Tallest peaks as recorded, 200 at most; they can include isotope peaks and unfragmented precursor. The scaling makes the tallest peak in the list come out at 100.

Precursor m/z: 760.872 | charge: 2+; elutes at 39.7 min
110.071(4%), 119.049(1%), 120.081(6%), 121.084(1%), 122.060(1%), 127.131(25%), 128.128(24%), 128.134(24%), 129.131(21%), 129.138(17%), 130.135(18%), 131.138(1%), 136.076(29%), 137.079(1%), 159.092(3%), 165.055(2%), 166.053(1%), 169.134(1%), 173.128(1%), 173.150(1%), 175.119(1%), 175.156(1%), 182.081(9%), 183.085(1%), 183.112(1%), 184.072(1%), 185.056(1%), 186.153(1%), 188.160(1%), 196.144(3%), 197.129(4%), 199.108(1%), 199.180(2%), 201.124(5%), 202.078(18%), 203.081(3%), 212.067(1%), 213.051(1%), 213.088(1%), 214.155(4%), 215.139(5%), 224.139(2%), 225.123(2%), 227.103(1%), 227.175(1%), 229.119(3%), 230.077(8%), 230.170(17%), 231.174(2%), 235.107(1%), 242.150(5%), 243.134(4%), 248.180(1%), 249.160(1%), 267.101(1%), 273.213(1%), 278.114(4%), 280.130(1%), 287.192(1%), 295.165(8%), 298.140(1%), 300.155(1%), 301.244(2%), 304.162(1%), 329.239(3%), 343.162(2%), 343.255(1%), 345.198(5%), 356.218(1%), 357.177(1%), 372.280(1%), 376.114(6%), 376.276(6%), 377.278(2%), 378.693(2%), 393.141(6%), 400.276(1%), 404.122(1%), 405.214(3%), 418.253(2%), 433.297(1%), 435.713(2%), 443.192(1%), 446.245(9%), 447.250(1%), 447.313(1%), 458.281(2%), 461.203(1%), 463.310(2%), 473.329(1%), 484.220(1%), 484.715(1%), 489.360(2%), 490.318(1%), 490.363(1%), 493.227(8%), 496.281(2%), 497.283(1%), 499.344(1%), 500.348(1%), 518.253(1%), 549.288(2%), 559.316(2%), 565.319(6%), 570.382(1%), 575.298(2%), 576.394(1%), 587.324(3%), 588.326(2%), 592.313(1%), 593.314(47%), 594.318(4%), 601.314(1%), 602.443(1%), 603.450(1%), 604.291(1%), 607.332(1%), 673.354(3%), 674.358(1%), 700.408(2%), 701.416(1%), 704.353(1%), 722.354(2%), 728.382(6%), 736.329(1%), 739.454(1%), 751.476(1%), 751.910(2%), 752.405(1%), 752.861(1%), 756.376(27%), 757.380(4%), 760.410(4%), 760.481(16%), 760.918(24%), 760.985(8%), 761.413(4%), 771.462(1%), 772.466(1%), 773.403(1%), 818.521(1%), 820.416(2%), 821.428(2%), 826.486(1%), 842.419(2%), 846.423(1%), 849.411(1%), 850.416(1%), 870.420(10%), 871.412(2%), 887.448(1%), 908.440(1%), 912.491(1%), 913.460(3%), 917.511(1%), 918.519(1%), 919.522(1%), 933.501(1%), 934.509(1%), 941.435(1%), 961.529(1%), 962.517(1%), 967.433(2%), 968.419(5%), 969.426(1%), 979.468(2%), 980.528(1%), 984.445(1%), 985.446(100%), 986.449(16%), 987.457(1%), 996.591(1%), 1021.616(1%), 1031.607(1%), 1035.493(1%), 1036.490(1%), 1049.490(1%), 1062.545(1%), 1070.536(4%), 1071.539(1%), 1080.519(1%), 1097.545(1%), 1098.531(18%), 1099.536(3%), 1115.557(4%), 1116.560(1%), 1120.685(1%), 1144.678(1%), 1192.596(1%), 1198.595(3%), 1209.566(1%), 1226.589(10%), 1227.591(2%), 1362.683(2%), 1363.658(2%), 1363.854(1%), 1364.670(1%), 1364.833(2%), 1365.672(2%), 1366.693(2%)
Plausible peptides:
#1 (tmt)-DTFYNDLQIY: 0.90
Molecular formula: C68[13C]4H102N13[15N]O22
Theoretical neutral mass: 1519.7398 Da
Observed mass: 1519.729 Da
Termini: one end was not made by the enzyme
Residues whose order the peaks leave open: none
Fragment matches: 120.08 -> immonium F, 121.08 -> immonium F isotope, 127.13 -> tag reporter, 128.13 -> tag reporter, 128.13 -> tag reporter, 129.13 -> tag reporter, 129.14 -> tag reporter, 130.14 -> tag reporter, 131.14 -> tag reporter, 136.08 -> immonium Y, 137.08 -> immonium Y isotope, 182.08 -> y1, 183.09 -> y1 isotope, 201.12 -> internal DL-28, 214.16 -> internal LQ-28, 229.12 -> internal DL, 230.08 -> internal ND, 230.17 -> whole tag, 231.17 -> whole tag isotope, 242.15 -> internal LQ, 278.11 -> internal YN, 295.17 -> y2, 343.16 -> internal NDL, 345.20 -> b1, 357.18 -> internal DLQ, 393.14 -> internal YND, 405.21 -> y3-18, 418.25 -> a2, 446.25 -> b2, 447.25 -> b2 isotope, 565.32 -> a3, 575.30 -> b3-18, 593.31 -> b3, 594.32 -> b3 isotope, 728.38 -> a4, 756.38 -> b4, 757.38 -> b4 isotope, 842.42 -> a5, 870.42 -> b5, 967.43 -> b6-18, 968.42 -> b6-17, 969.43 -> b6-17 isotope, 985.45 -> b6, 986.45 -> b6 isotope, 987.46 -> b6 2nd isotope, 1070.54 -> a7, 1071.54 -> a7 isotope, 1080.52 -> b7-18, 1098.53 -> b7, 1099.54 -> b7 isotope, 1198.60 -> a8, 1209.57 -> b8-17, 1226.59 -> b8, 1227.59 -> b8 isotope

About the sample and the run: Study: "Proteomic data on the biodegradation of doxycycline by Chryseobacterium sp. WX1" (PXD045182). Sample organism: Chryseobacterium sp. P567. Experimental condition: strain: WX1; material: cells; time: 24 h; medium: doxycycline degradation medium. The sample was digested using trypsin. Data were collected with HCD fragmentation on Orbitrap Exploris 480.